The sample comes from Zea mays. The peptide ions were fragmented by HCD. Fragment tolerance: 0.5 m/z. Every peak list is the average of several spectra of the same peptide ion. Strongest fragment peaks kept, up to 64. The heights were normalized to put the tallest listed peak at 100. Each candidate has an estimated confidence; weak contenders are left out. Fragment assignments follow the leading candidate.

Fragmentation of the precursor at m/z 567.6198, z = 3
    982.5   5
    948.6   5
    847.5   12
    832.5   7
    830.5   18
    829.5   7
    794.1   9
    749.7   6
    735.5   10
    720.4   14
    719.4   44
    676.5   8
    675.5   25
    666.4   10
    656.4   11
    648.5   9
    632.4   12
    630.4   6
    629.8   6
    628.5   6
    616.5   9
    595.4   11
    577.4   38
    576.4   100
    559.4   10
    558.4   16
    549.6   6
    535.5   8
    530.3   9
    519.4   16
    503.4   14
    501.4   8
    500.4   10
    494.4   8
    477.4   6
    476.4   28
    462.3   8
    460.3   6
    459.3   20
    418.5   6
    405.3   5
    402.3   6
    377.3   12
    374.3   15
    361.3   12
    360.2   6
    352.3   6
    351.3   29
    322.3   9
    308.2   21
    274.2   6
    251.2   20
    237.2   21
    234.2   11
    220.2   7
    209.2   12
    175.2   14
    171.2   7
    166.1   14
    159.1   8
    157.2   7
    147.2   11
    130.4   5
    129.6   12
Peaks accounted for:
| m/z | ion |
|---|---|
| 147.2 | y1 +K |
| 374.3 | y4 +GGL |
| 503.4 | y5 +E |
| 632.4 | y6 +E |
| 719.4 | y7 +S |
| 360.2 | y7^2 |
| 847.5 | y8 +Q |
| 948.6 | y9 +T |
| 530.3 | y16^3 |
| 251.2 | b2 +IH |
| 322.3 | b3 +A |
| 494.4 | b5 +TA |
| 595.4 | b6 +T |
| 666.4 | b7 +A |
| 377.3 | b8^2 +S |
| 982.5 | b10 +TQ |
| 535.5 | b11^2 +S |
| 829.5 | y8-H2O |
| 830.5 | y8-NH3 |
| 405.3 | b4-H2O |
| 476.4 | b5-H2O |
| 648.5 | b7-H2O |
| 735.5 | b8-H2O |
| 477.4 | b5-H2O M+1 |
| 720.4 | y7 M+1 |
Best hit: IHATATASTQSEEGGLK (confidence 99%)
Formula: C70H117N21O28; Explained intensity: 37%; Backbone bonds with an ion: 13 of 16; Residues the ladder does not order: T4-A5, G14-L16